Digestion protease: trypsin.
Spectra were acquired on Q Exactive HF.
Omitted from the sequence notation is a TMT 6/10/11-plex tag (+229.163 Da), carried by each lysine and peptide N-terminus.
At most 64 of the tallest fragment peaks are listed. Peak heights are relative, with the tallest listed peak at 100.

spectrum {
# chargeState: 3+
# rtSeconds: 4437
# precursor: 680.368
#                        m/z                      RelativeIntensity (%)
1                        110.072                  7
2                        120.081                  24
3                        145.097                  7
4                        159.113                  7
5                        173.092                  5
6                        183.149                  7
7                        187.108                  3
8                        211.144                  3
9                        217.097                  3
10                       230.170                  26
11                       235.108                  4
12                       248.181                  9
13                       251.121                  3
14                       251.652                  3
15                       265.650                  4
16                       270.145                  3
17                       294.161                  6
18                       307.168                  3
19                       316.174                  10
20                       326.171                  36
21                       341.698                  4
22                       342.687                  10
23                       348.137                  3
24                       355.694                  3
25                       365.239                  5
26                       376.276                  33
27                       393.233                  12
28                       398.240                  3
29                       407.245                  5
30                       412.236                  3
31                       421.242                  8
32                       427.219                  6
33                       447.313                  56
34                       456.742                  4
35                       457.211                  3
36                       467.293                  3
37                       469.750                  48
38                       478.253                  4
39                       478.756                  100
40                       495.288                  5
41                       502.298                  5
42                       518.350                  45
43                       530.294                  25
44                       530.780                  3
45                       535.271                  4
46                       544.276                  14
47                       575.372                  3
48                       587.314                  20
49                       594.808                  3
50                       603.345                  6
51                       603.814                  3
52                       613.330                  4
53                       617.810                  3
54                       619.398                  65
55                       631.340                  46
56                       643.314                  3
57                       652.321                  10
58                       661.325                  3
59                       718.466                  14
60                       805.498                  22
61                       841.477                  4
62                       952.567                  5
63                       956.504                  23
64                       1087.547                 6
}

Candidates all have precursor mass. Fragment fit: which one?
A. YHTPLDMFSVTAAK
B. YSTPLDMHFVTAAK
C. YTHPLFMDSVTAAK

A, YHTPLDMFSVTAAK. Count the b and y ions that match: 20 for A, 7 for B and 13 for C.

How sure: 0.99
What each peak is: y(1) 376.276 | y(2) 447.313 | y(3) 518.350 | y(4) 619.398 | y(5) 718.466 | y(6) 805.498 | y(7) 952.567 | b(1) 393.233 | b(2) 530.294 | b(2)^2 265.650 | b(3) 631.340 | b(3)^2 316.174 | b(5) 841.477 | b(5)^2 421.242 | b(6) 956.504 | b(6)^2 478.756 | b(7) 1087.547 | b(7)^2 544.276 | b(8)^2 617.810 | b(9)^2 661.325 | b(3)-H2O 613.330 | b(3)-H2O^2 307.168 | b(4)-H2O^2 355.694 | b(5)-H2O^2 412.236 | b(6)-H2O^2 469.750 | b(7)-H2O^2 535.271 | b(9)-H2O^2 652.321 | a(1) 365.239 | a(2) 502.298 | a(3) 603.345 | internal TA-CO 145.097 | internal SV-CO 159.113 | internal TA 173.092 | internal PL-CO 183.149 | internal SV 187.108 | internal PL 211.144 | internal FS-H2O 217.097 | internal FS 235.108 | internal PLD 326.171 | internal TPLD 427.219 | internal PLDM 457.211 | imm(H) 110.072 | imm(F) 120.081 | whole tag 230.170